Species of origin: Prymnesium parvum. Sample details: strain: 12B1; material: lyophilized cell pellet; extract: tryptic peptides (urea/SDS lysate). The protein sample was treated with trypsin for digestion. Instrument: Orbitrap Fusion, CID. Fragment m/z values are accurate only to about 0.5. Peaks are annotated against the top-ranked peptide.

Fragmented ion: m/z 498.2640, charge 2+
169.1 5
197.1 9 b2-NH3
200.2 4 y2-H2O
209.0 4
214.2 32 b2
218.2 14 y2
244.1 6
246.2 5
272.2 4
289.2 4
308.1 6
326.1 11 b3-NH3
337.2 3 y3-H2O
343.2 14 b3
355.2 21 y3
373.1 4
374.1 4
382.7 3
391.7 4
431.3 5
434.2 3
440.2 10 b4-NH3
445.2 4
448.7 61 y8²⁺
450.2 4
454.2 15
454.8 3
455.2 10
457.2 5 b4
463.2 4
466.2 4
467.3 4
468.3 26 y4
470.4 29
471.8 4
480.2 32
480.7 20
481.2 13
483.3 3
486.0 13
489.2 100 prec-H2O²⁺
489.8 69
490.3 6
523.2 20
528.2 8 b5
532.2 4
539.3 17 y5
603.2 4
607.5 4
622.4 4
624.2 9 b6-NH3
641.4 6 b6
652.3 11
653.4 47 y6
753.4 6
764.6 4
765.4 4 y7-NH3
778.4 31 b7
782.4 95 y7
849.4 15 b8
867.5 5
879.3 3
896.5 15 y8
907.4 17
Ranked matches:
- VNENALHAK (prob. 99%)
Mods: none; Formula: C42H70N14O14; Calculated monoisotopic mass: 994.5196 Da; Precursor error: -6.2 ppm; Cleavages seen: 8 of 8; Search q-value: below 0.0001; From protein: Glutamate synthase [NADH] (AB1Y20_018047, A0AB34JQM8); Species: Prymnesium parvum; Precursor neutral mass: 994.513 Da; Residues the ladder does not order: none